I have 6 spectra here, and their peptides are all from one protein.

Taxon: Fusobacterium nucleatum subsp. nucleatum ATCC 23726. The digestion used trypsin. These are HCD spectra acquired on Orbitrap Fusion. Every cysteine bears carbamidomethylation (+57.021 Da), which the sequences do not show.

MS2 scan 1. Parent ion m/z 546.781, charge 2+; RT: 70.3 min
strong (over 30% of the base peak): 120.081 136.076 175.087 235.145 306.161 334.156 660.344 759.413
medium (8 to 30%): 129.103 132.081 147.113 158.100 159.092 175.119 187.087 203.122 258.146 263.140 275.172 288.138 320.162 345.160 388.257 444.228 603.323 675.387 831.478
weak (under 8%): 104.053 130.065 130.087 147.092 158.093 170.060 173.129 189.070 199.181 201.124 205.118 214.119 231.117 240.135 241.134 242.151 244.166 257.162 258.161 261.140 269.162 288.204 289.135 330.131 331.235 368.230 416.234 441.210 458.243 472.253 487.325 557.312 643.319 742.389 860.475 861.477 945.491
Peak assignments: y1 +R 175.119, y2 +L 288.204, y6 603.323, y7 +G 660.344, y8 +V 759.413, y9 +W 945.491, b2 +FW 334.156, y1-NH3 158.093, y4-NH3 472.253, y7-NH3 643.319, y8-NH3 742.389, a2 306.161, int(SL-CO) 173.129, int(SL) 201.124, int(VGG) 214.119, imm(F) 120.081, imm(W) 159.092
Likeliest peptide: FWVGGGNSLR (0.90)

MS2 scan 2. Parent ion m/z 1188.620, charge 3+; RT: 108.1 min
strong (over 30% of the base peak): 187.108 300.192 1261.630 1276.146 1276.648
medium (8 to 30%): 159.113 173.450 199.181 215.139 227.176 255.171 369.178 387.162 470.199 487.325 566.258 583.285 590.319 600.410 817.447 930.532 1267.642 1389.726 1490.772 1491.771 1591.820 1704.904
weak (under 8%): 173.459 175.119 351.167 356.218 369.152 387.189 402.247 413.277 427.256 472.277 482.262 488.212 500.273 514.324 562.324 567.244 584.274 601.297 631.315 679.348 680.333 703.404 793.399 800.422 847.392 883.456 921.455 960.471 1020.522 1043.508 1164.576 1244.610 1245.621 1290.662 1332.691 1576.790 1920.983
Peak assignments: y1 +R 175.119, y3 +NL 402.247, y5 +YN 679.348, y6 +N 793.399, y7 +Q 921.455, y8 +V 1020.522, y10 +GS 1164.576, y11 +P 1261.630, y11^2 631.315, y12 +K 1389.726, y13 +T 1490.772, y14 +T 1591.820, y15 +L 1704.904, y17 +SE 1920.983, y23^2 1276.146, y24^2 +I 1332.691, b2 +SV 187.108, b3 +I 300.192, b4 +I 413.277, b5 +T 514.324, y11-NH3 1244.610, y23-NH3^2 1267.642, b9-NH3 883.456, a2 159.113, int(II-CO) 199.181, int(IT) 215.139, int(II) 227.176, int(TGNN) 387.162, int(PTST) 387.189, int(PTSTI) 500.273, int(PGSVQN) 583.285, y11-NH3 13C 1245.621, y23^2 13C 1276.648, y13 13C 1491.771
Likeliest peptide: SVIITGNNTIPTSTIMSELTTKPGSVQNYNNLR (0.99)

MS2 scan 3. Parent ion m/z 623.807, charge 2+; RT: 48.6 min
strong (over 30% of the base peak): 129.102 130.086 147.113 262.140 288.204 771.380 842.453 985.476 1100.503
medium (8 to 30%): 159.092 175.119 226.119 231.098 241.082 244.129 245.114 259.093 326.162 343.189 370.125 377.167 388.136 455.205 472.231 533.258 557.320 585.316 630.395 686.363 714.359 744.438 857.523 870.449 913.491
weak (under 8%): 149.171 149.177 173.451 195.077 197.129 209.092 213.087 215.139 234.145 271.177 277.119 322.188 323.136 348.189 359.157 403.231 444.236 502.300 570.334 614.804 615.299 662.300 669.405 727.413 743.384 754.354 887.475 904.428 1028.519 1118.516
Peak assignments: y1 +K 147.113, y2 +D 262.140, y3 +D 377.167, y5 +GV 533.258, y6 +E 662.300, y8 +EI 904.428, b2 +WR 343.189, b3 +E 472.231, b4 +I 585.316, b5 +E 714.359, b6 +G 771.380, b7 +V 870.449, b8 +D 985.476, b9 +D 1100.503, y1-H2O 129.102, y1-NH3 130.086, y2-H2O 244.129, y2-NH3 245.114, y3-H2O 359.157, b2-NH3 326.162, b3-NH3 455.205, b6-NH3 754.354, a3 444.236, a4 557.320, a5 686.363, a6 743.384, a7 842.453, precursor-H2O^2 614.804, precursor-NH3^2 615.299, imm(W) 159.092
Likeliest peptide: WREIEGVDDK (0.99)

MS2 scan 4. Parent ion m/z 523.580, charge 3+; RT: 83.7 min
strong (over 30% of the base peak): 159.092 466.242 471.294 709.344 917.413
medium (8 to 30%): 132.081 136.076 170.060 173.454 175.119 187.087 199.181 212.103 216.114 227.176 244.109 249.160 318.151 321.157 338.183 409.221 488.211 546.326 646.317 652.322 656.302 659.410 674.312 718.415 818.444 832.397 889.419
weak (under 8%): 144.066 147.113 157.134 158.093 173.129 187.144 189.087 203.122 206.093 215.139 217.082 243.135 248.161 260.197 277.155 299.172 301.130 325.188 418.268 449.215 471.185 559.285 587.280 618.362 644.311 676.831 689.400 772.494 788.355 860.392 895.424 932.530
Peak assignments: y1 +R 175.119, y2 +Y 338.183, y3 +A 409.221, y4 +G 466.242, y5 +W 652.322, y6 +G 709.344, y7 +W 895.424, y11^2 676.831, b2 +DT 217.082, b4 +DR 488.211, b5 +V 587.280, b6 +S 674.312, b7 +W 860.392, b8 +G 917.413, y1-NH3 158.093, y2-NH3 321.157, y4-NH3 449.215, y5-NH3^2 318.151, b4-NH3 471.185, b6-H2O 656.302, a2 189.087, a5 559.285, a6 646.317, a7 832.397, a8 889.419, int(WG-CO) 216.114, int(WG) 244.109, int(GWG) 301.130, imm(Y) 136.076, imm(W) 159.092
Likeliest peptide: DTDRVSWGWGAYR (0.99)

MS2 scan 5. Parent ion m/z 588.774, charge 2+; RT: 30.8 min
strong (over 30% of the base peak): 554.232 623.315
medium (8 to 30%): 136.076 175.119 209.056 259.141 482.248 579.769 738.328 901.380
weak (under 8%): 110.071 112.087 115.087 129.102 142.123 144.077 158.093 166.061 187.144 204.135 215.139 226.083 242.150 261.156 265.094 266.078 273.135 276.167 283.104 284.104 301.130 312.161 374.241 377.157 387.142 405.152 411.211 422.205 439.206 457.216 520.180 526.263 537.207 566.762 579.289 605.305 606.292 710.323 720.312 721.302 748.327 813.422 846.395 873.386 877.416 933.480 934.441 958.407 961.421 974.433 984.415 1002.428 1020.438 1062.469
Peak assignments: y1 +R 175.119, y2 +T 276.167, y4 +SY 526.263, y5 +P 623.315, y5^2 312.161, b2 +[Gln->pyro-Glu]-QN 226.083, b3 +G 283.104, b4 +R 439.206, b5 +D 554.232, b8 +PSY 901.380, b9 +T 1002.428, y1-NH3 158.093, y2-NH3 259.141, y3-NH3 422.205, y5-H2O 605.305, y5-NH3 606.292, y7-NH3 877.416, y8-NH3 934.441, b2-NH3 209.056, b3-H2O 265.094, b3-NH3 266.078, b5-NH3 537.207, b7-H2O 720.312, b9-H2O 984.415, a4 411.211, a8 873.386, a9 974.433, precursor-H2O^2 579.769, imm(R-NH3) 112.087, imm(Y) 136.076
Likeliest peptide: [Gln->pyro-Glu]-QNGRDPSYTR (0.99)

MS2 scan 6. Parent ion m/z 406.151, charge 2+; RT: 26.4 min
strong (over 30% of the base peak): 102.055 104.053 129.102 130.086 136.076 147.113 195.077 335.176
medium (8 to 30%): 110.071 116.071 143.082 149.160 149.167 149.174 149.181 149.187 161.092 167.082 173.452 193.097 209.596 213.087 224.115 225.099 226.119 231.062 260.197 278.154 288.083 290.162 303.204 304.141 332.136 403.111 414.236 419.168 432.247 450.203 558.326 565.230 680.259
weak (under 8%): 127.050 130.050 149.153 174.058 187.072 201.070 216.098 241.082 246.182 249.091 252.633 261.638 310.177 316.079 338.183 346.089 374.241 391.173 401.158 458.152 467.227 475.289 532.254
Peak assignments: y1 +K 147.113, y2 +M 278.154, y3 +G 335.176, y4 +D 450.203, y5 +D 565.230, y6 +D 680.259, y1-H2O 129.102, y1-NH3 130.086, int(DDG) 288.083, int(DDD) 346.089, int(DDDG) 403.111, imm(M) 104.053
Likeliest peptide: MDDDGMK (0.99)

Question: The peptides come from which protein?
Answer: Outer membrane protein, OMP85 family (HMPREF0397_1768, D5REY3).

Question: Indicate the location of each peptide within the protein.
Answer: SVIITGNNTIPTSTIMSELTTKPGSVQNYNNLR (200-232), DTDRVSWGWGAYR (419-431), WREIEGVDDK (498-507), FWVGGGNSLR (590-599), QNGRDPSYTR (640-649), MDDDGMK (687-693).

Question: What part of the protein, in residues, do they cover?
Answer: 12% of the protein: 83 of 702 residues.